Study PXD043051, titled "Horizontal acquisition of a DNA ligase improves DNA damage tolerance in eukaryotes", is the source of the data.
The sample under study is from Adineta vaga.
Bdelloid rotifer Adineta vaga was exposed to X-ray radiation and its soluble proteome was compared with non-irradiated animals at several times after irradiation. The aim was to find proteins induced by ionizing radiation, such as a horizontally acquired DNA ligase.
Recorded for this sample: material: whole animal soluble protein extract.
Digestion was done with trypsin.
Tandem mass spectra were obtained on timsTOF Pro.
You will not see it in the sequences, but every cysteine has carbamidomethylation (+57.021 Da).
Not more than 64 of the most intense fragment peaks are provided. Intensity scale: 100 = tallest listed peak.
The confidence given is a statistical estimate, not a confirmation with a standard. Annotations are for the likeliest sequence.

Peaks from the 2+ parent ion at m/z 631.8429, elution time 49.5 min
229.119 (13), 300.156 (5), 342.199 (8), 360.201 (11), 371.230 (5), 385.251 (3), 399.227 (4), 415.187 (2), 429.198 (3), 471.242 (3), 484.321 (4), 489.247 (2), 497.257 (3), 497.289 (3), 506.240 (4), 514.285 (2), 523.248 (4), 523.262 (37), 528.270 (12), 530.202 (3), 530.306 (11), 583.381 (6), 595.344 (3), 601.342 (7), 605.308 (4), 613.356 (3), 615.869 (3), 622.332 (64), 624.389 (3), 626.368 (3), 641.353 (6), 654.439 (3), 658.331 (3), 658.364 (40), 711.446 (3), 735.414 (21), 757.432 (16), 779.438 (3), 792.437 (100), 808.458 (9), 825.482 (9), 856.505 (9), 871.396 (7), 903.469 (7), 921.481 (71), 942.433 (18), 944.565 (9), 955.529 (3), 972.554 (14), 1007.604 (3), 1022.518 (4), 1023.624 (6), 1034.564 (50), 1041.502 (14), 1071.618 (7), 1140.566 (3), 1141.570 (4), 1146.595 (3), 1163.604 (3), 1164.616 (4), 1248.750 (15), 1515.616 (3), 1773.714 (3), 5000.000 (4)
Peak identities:
- y3, 360.201
- y4, 523.262
- y5, 622.332
- y6, 735.414
- y7, 792.437
- y8, 921.481
- y9, 1034.564
- y10, 1163.604
- b2, 229.119
- b3, 342.199
- b4, 471.242
- b5, 528.270
- b6, 641.353
- b8, 903.469
- y4-NH3, 506.240
- y5-NH3, 605.308
- y10-NH3, 1146.595
- a6, 613.356
- internal IEG, 300.156
- internal EGIV, 399.227
- internal EIEG, 429.198
- y10 13C, 1164.616
Shortlist:
* VEIEGIVYANR - 99%
Modified residues: none; Chemical formula: C56H91N15O18; Calculated mass: 1261.6667 Da; Precursor mass error: +3.6 ppm; Explained intensity: 61%; Cleavages seen: 8 of 10; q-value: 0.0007; Observed mass: 1261.671 Da; Order not fixed by the main ion series: A9-R11